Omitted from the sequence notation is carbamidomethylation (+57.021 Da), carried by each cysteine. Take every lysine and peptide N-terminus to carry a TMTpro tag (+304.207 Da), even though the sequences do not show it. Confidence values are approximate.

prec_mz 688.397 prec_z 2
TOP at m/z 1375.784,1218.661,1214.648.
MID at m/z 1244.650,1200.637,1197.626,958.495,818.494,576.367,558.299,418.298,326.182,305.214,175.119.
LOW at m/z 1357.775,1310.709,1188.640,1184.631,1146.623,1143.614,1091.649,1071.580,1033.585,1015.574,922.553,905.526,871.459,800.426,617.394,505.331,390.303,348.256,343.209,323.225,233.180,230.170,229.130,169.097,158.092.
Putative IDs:
1) ISALESQPAR (prob. 99%)
PTMs: only the fixed ones; Chemical formula: C53[13C]7H103N15[15N]2O19; Intensity explained: 46%; Bond coverage: 7 of 9; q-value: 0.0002; Precursor neutral mass: 1374.779 Da; Residues whose order the peaks leave open: L4-E5, P8-A9
Annotated peaks:
1375.784 precursor
958.495 y9
558.299 y5
326.182 y3-NH3
175.119 y1
418.298 b1
818.494 b5
305.214 cleaved tag
576.367 b3
1033.585 b7
871.459 y8
343.209 y3
390.303 a1
905.526 b6
1015.574 b7-H2O
800.426 y7
505.331 b2
158.092 y1-NH3
229.130 y2-NH3

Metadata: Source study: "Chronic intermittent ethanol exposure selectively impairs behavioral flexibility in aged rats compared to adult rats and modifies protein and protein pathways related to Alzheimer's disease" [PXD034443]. The material is from Rattus norvegicus. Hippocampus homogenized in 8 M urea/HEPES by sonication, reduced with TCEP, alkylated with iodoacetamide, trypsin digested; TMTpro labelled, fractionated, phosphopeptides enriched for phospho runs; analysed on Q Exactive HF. Sample conditions: material: hippocampus; time: aged (70 weeks old at start); tmt mix: ethanol gavage and water gavage rats; fraction: 1. Cleavage enzyme: trypsin. Spectra from Q Exactive HF.